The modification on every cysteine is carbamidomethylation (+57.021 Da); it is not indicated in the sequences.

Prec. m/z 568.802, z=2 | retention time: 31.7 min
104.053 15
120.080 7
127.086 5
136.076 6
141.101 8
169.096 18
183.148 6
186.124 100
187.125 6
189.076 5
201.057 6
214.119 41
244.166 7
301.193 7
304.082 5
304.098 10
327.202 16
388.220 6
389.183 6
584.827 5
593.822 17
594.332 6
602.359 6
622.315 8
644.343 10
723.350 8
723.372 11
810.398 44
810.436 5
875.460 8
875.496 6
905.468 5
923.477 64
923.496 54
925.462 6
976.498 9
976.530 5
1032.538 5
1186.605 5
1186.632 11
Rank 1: NVLSTSFSGPK
Confidence in the match: very high, 99%
Intensity explained: 57%; Cleavages seen: 7 of 10; Residues the ladder does not order: N1-V2, S6-F7, P10-K11
Assigned peaks: y2 244.166, y3 301.193, y4 388.220, y6 622.315, y7 723.372, y8 810.398, y9 923.477, b2 214.119, b3 327.202, y9-H2O 905.468, a2 186.124, int FSGP 389.183, imm. F 120.080, a2 iso1 187.125

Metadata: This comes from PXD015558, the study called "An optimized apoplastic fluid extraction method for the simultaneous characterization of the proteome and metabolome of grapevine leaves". In terms of species, the sample is from Vitis vinifera. The peptides come from proteins digested with trypsin. Acquisition was done on TripleTOF 6600.